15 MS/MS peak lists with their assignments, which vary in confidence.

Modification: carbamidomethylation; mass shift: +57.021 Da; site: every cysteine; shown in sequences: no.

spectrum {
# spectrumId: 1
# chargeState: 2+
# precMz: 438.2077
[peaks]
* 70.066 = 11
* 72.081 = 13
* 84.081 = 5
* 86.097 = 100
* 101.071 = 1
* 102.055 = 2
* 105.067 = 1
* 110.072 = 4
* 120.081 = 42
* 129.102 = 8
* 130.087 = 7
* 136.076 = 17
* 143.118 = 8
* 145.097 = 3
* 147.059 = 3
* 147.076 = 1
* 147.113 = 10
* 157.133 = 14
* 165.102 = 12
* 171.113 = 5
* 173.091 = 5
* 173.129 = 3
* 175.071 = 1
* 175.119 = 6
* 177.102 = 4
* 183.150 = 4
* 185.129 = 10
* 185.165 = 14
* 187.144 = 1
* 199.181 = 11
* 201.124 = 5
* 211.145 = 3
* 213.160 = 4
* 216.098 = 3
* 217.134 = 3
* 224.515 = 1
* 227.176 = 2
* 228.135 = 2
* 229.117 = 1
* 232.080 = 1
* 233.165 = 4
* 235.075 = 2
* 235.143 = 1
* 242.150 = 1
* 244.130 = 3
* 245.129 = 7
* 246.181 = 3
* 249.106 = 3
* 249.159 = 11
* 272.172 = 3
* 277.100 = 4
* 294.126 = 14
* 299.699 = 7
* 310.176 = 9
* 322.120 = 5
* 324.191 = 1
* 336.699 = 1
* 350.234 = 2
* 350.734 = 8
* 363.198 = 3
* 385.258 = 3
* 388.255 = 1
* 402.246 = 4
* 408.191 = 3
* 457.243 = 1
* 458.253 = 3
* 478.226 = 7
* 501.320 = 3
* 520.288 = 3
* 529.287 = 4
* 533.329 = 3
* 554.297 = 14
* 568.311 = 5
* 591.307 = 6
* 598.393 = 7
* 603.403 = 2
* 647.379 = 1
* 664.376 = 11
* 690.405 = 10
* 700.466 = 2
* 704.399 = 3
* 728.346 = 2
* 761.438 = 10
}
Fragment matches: no assignments
Potential peptides: no peptide assigned

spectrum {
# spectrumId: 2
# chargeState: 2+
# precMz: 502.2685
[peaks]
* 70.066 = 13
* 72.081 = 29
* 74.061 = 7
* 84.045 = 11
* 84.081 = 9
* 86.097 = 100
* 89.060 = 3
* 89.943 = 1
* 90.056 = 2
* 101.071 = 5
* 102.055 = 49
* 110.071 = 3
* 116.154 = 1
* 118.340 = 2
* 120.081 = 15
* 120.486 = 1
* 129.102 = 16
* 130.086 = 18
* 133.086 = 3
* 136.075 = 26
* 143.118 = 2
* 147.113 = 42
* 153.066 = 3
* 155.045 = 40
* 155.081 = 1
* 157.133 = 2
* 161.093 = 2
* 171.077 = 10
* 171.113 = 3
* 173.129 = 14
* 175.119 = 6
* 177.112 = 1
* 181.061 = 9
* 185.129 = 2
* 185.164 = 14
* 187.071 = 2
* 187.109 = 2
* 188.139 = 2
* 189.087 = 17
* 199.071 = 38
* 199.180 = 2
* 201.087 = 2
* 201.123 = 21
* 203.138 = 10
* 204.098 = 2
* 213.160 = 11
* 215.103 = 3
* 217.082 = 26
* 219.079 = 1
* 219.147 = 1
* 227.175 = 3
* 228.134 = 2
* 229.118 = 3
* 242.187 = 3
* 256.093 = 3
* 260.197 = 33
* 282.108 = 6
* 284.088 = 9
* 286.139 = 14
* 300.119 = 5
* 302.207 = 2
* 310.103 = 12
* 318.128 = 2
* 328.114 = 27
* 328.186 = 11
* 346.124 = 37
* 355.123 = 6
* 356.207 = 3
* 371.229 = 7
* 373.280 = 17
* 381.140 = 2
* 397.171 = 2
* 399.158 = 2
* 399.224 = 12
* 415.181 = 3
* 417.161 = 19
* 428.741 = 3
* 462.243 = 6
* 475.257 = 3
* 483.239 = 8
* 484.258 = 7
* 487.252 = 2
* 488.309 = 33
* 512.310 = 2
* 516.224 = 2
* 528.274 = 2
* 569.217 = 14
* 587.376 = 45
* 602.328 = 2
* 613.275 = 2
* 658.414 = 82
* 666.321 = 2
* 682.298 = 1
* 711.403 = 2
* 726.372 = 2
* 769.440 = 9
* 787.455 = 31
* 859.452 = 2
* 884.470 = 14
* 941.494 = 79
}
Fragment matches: no assignments
Potential peptides: not identified

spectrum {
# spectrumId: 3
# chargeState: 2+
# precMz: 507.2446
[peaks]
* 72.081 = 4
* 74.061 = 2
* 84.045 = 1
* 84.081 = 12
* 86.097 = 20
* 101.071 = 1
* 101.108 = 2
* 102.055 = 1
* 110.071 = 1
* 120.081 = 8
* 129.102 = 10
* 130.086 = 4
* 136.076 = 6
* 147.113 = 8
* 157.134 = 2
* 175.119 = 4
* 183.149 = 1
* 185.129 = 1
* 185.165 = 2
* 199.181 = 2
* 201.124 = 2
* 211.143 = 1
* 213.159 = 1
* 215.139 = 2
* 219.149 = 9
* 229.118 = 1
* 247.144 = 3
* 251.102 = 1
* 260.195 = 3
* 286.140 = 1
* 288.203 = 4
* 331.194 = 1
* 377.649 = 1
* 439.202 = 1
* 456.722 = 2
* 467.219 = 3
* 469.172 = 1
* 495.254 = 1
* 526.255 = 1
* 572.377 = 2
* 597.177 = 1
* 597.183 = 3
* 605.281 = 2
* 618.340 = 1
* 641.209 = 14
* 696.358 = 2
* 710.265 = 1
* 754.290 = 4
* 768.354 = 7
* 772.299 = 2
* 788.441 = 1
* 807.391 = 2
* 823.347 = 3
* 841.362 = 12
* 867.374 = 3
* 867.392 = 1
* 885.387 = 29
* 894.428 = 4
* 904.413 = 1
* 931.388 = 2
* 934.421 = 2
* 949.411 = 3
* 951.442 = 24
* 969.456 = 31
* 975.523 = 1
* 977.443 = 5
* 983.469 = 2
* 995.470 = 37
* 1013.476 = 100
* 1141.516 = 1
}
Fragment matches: no assignments
Potential peptides: unknown

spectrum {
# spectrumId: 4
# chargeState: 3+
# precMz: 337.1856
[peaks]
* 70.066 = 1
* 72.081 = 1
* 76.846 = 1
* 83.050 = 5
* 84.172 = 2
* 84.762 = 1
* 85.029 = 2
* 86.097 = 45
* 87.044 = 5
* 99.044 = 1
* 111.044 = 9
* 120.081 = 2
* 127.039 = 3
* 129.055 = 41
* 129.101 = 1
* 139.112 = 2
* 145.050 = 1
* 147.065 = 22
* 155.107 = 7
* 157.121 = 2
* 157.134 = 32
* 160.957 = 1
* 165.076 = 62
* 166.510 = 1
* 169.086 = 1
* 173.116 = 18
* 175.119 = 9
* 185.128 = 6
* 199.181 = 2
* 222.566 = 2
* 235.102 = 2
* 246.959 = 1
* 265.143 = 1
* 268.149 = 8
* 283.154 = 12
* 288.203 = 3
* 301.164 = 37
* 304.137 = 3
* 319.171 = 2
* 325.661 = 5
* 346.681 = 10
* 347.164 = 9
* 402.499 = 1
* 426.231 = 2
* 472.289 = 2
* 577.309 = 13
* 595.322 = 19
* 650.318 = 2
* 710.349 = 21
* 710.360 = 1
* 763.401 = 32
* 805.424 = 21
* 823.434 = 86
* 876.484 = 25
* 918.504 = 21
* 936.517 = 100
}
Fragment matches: no assignments
Potential peptides: unidentified

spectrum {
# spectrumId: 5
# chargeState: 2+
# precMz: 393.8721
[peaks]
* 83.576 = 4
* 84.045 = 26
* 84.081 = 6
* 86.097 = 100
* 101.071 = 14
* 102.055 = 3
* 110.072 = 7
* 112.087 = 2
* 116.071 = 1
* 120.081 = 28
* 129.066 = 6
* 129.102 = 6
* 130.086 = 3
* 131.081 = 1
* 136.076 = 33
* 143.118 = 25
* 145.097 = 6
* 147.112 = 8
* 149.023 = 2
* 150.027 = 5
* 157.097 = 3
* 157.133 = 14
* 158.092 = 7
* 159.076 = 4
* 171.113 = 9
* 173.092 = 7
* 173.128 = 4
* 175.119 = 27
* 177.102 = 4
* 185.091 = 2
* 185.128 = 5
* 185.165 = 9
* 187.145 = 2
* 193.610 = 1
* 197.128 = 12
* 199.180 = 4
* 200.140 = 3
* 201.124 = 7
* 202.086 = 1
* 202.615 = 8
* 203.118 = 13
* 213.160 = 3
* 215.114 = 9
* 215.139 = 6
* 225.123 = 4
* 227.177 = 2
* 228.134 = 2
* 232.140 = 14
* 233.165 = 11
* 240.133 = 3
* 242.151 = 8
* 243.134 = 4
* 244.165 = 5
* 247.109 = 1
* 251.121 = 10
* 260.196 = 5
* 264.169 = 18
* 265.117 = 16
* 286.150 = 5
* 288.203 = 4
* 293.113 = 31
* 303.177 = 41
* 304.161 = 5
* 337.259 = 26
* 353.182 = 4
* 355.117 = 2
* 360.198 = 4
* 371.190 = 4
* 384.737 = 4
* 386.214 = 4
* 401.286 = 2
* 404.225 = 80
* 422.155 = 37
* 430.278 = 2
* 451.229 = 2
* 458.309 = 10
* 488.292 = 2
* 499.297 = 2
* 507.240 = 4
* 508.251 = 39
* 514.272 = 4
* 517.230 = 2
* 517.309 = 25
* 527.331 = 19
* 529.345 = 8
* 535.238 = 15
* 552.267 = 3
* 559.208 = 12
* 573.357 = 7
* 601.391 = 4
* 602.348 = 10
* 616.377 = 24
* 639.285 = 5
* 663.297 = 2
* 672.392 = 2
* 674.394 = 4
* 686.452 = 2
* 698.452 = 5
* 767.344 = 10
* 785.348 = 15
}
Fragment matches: no assignments
Potential peptides: unidentified

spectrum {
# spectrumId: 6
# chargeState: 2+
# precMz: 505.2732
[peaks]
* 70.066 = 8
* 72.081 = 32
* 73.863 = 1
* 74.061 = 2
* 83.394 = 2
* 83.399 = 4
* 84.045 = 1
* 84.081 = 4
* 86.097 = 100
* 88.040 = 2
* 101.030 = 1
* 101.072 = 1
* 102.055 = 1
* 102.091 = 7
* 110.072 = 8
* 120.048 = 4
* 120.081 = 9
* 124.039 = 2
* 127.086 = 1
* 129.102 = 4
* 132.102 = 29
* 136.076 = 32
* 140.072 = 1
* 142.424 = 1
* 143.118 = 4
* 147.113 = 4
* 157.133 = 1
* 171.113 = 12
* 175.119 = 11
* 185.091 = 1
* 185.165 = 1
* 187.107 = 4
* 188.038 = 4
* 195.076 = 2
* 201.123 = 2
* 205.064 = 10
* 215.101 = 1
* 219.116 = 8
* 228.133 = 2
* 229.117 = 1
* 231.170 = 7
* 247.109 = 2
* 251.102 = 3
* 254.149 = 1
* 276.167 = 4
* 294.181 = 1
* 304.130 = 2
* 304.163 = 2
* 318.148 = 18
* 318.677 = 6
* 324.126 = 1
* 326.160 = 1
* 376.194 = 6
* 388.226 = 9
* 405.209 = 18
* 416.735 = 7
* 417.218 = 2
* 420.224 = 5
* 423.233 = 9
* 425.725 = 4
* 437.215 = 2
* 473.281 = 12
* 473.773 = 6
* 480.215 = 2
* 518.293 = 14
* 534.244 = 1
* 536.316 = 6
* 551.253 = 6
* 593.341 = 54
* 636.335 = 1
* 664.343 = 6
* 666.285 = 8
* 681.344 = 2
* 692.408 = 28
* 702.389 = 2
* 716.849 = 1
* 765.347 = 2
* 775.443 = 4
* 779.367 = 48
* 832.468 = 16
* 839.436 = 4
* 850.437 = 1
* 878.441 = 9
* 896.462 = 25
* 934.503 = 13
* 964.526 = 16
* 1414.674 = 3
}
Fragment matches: no assignments
Potential peptides: not identified

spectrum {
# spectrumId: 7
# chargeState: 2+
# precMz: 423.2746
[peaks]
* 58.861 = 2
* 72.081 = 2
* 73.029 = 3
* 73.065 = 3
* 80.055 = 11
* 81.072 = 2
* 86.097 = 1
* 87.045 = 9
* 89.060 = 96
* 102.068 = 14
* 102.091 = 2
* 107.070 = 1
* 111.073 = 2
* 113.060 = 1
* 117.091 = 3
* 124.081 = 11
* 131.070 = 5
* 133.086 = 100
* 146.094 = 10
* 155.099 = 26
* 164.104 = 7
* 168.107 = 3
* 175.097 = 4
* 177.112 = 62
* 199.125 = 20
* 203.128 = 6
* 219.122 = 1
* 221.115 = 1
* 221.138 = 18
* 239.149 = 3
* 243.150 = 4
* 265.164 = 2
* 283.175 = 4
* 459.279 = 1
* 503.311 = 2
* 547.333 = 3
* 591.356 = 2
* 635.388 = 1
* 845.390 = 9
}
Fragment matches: no assignments
Potential peptides: none found

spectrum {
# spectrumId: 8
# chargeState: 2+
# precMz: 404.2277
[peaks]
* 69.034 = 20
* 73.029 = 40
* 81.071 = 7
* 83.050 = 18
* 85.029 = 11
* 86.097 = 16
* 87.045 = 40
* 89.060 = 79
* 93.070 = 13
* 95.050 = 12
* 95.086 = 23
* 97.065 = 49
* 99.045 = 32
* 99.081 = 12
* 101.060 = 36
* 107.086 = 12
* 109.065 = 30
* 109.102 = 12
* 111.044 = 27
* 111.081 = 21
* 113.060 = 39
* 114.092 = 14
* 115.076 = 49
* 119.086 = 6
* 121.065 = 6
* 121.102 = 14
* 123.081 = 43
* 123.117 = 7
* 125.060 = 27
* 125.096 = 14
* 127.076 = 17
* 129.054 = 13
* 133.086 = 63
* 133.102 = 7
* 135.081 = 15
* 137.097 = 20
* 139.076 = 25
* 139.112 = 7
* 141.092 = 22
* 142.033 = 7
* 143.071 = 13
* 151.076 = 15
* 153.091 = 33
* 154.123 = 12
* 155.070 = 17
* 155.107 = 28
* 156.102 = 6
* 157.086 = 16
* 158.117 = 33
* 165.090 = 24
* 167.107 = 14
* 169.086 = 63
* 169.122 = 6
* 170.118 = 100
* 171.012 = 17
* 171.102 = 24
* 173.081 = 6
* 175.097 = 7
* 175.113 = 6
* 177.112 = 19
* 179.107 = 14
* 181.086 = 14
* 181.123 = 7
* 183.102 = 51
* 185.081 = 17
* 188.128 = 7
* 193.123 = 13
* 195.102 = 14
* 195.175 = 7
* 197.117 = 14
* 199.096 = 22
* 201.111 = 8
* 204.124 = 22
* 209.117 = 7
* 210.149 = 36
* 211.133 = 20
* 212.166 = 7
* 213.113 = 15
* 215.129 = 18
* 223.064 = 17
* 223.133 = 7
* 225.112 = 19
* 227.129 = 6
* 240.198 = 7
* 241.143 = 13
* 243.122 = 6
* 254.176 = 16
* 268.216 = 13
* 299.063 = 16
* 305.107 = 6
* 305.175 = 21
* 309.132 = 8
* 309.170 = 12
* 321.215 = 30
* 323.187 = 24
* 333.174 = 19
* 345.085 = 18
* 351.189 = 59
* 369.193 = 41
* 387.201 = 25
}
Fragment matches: no assignments
Potential peptides: unassigned

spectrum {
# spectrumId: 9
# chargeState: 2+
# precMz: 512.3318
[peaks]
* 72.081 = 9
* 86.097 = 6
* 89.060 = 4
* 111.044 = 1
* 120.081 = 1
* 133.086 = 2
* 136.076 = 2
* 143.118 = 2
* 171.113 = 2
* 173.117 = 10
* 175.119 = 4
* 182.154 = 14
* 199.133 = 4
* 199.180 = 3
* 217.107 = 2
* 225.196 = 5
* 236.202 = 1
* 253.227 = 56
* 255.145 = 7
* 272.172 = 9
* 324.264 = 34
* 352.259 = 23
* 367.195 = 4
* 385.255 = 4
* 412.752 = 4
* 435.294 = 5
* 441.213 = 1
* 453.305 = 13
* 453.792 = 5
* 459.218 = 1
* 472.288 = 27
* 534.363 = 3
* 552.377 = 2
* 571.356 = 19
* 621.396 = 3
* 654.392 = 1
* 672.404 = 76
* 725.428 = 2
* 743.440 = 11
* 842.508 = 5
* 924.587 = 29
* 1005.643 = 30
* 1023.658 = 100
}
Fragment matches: no assignments
Potential peptides: no reliable match

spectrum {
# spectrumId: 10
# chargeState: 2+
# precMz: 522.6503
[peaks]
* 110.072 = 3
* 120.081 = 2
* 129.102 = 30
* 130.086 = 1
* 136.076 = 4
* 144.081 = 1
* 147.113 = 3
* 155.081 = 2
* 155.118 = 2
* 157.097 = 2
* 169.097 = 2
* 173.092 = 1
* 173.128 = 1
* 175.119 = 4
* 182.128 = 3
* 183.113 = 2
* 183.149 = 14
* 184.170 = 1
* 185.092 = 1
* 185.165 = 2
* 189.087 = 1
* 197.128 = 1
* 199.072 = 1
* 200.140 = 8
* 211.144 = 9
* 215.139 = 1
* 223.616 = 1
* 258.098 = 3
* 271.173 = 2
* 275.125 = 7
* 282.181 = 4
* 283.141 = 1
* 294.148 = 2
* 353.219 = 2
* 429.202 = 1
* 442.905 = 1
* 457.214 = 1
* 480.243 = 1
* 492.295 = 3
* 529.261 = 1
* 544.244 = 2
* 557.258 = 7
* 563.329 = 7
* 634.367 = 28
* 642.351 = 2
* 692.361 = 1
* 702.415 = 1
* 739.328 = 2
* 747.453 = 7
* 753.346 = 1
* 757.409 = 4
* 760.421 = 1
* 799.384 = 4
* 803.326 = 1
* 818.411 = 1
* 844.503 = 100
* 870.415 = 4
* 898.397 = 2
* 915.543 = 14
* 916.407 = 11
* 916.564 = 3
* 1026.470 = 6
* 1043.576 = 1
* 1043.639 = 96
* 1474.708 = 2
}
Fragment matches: no assignments
Potential peptides: unknown

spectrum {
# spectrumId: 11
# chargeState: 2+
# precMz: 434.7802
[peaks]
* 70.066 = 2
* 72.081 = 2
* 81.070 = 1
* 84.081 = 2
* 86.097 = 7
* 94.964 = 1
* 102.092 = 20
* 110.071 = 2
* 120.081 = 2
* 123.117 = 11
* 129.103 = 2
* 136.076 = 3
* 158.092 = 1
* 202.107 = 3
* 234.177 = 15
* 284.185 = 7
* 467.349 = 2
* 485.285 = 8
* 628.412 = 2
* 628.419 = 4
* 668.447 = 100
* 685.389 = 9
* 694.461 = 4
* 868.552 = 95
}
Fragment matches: no assignments
Potential peptides: no peptide assigned

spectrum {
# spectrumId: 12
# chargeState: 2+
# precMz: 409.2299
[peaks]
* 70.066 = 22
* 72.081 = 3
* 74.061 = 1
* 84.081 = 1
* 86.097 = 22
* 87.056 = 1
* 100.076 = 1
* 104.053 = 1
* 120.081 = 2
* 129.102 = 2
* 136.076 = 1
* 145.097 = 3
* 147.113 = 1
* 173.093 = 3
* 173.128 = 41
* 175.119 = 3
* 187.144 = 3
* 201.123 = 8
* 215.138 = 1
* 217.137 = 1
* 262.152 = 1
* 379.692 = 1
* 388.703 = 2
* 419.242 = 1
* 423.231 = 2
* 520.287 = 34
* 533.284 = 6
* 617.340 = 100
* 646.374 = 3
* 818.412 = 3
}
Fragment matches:
175.119: y1
423.231: y3
520.287: y4
617.340: y5
201.123: b2
173.128: a2
70.066: P immonium
74.061: T immonium
86.097: L/I immonium
120.081: F immonium
Potential peptides:
1) SLPPTFR [0.35]
2) anything else [0.65]

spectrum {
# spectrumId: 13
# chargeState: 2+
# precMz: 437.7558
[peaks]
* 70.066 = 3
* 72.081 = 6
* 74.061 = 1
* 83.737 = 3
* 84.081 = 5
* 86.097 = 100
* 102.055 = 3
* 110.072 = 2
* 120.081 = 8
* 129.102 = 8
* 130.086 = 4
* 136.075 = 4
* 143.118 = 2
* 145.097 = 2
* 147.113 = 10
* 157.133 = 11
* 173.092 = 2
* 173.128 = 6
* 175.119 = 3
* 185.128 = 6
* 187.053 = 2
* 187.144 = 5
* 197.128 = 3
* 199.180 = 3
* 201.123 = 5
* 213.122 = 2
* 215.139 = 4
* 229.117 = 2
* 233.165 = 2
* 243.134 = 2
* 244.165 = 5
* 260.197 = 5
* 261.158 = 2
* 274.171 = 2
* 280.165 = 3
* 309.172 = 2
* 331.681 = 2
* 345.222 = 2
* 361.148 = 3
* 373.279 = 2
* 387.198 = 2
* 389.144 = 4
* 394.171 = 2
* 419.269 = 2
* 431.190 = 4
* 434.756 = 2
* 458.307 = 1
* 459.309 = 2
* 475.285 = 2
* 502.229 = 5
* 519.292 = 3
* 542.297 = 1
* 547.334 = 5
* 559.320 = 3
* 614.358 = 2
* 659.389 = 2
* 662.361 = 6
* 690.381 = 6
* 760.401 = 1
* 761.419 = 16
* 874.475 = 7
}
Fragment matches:
147.113: y1
260.197: y2
373.279: y3
761.419: y6
229.117: b2
389.144: b3
502.229: b4
129.102: y1-H2O
130.086: y1-NH3
201.123: a2
361.148: a3
84.081: K-NH3 immonium
86.097: L/I immonium
Potential peptides:
1) IDCILLK [0.45]
2) IDCLLLK [0.45]

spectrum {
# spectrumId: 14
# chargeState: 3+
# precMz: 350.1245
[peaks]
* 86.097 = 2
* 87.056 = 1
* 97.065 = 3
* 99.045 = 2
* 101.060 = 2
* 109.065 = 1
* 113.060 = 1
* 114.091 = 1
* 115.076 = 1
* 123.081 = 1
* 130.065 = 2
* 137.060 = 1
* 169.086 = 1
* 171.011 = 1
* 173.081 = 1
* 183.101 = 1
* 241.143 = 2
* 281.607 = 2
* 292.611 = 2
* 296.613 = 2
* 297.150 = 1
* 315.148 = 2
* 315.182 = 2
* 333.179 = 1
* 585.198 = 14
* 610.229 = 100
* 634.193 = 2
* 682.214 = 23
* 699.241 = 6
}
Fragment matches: no assignments
Potential peptides: no confident match

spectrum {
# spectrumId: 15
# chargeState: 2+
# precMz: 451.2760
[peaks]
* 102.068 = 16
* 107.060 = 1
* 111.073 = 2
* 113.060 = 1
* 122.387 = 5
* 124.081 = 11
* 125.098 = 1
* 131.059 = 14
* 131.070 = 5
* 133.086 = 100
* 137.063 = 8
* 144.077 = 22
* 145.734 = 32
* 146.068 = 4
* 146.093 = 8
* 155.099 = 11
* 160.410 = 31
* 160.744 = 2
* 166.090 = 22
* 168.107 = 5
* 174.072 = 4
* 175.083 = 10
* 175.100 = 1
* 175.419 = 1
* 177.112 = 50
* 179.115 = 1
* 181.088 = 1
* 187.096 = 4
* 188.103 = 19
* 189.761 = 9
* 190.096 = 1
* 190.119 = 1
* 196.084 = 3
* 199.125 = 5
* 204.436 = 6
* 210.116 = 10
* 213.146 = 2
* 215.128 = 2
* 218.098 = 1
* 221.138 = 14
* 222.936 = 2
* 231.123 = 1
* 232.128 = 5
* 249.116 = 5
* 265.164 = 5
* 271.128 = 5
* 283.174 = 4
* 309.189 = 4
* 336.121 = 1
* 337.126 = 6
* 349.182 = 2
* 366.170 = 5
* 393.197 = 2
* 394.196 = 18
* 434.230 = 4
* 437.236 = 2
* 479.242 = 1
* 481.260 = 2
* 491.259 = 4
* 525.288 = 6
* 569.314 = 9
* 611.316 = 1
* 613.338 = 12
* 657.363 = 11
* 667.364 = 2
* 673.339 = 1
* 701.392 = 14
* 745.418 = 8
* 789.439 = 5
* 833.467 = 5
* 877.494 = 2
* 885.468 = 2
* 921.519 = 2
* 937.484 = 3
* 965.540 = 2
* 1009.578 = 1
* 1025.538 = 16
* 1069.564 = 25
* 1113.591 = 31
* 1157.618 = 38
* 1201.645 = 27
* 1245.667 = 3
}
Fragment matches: no assignments
Potential peptides: no peptide assigned

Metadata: Sample from Arabidopsis thaliana. Roots labeled with 150 µM biotin for 1 h; streptavidin bead enrichment of biotinylated proteins, SDS-PAGE in-gel trypsin digest, C18 StageTip cleanup; nanoLC-MS/MS on Q Exactive HF, DDA top10 HCD. Proteins were cut into peptides with trypsin. The instrument was Q Exactive HF. Where isotope peaks gave a fragment's charge, it was converted to its singly charged m/z.